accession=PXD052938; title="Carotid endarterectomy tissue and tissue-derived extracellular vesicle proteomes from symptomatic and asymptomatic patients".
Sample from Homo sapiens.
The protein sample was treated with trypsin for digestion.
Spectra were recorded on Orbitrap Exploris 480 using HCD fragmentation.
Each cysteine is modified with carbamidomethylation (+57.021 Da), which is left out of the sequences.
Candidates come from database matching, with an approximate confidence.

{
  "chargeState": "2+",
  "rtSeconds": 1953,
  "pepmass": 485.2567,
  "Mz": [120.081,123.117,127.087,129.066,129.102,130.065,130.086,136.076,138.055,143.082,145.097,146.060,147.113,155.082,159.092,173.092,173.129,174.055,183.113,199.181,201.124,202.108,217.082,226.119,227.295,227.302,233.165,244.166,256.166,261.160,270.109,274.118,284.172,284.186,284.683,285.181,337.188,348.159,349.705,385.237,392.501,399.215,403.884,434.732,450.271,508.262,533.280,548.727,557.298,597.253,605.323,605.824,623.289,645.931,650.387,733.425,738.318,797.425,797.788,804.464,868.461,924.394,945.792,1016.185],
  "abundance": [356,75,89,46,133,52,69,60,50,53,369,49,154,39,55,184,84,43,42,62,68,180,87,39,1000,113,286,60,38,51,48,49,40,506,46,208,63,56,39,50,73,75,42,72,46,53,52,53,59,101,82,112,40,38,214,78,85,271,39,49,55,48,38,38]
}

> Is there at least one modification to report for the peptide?
Yes. Modification(s): oxidation on M3 and oxidation to kynurenine on W7.

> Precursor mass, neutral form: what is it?
(m/z − 1.00728) × 2 = 968.499 Da.

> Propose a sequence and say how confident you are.
TAM[Oxidation]SLLW[Trp->Kynurenin]K - highly likely

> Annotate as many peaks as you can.
145.10 a2; 797.43 y6; 650.39 y5; 173.09 b2; 147.11 y1; 129.10 y1-H2O; 733.43 y6-CH4SO; 399.22 y6++; 434.73 y7++; 130.09 y1-NH3; 337.19 y2; 348.16 internal M[Oxidation]SL; 868.46 y7; 159.09 imm(W); 804.46 y7-CH4SO; 450.27 y3; 155.08 b2-H2O